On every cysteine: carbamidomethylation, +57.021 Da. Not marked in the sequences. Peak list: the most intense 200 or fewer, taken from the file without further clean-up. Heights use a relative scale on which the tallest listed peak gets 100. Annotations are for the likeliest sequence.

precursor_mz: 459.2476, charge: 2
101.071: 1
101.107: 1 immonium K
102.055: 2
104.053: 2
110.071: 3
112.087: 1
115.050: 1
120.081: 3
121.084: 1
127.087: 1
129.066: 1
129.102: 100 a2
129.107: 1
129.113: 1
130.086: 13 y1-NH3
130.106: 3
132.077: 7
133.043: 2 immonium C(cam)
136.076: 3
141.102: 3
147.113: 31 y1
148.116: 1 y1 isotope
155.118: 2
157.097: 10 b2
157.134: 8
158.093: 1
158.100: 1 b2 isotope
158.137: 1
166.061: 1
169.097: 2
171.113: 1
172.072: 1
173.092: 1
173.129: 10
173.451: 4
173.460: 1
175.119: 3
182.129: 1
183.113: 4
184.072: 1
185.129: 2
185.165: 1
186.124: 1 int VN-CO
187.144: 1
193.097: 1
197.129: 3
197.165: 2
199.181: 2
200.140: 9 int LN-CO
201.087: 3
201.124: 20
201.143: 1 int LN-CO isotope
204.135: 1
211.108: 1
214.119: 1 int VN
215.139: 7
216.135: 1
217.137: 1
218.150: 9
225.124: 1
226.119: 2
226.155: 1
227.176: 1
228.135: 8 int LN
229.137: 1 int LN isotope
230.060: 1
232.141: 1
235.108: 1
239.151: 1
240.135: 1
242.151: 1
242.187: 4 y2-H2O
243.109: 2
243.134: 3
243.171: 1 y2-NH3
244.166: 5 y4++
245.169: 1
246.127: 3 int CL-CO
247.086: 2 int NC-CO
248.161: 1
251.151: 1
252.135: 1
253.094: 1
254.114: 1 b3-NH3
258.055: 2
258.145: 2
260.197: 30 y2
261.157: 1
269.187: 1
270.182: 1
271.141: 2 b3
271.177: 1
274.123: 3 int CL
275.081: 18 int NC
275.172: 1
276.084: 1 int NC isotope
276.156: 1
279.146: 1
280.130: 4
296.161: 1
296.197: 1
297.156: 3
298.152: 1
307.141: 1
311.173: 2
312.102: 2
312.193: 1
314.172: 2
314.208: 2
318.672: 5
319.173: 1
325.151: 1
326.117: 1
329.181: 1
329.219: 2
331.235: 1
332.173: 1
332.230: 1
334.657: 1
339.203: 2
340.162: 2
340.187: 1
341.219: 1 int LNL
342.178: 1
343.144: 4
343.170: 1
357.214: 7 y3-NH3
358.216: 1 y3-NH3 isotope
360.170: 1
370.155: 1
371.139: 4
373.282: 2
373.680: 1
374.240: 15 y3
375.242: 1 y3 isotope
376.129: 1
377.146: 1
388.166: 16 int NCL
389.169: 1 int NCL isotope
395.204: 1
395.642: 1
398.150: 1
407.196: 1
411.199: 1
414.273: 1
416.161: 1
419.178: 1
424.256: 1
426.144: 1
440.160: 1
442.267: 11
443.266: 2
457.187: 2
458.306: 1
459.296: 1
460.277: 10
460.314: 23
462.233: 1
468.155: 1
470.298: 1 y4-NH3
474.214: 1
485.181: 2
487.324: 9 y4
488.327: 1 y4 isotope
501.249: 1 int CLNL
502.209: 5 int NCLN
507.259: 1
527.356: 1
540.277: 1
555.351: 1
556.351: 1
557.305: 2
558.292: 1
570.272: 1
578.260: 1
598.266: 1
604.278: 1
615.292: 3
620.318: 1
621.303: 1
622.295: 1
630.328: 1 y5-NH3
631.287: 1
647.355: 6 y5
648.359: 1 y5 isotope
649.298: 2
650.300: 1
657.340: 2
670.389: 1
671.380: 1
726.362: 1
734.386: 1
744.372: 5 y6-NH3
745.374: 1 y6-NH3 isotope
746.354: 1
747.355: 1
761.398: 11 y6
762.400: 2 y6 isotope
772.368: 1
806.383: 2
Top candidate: GVNCLNLK
Confidence: very high
Not ruled out: none close
Chemical formula: C38H68N12O12S
Mass error: +0.7 ppm
Share of listed intensity explained: 52%
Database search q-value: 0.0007
From protein: DNA polymerase III subunit gamma/tau (dnaX, D5RCU7)
Position in protein: 60-67
Residues whose order the peaks leave open: G1-V2

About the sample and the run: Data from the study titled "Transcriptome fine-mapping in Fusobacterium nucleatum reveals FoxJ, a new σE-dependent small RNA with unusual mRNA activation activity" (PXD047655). Species: Fusobacterium nucleatum subsp. nucleatum ATCC 23726. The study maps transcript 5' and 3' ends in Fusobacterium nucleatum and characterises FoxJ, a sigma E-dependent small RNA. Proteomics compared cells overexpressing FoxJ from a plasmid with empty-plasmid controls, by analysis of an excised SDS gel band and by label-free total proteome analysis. Sample details: strain: ATCC 23726; material: cells; genome: NZ_CP028109.1. Proteins were proteolysed with trypsin. Instrument = Orbitrap Fusion; fragmentation = HCD.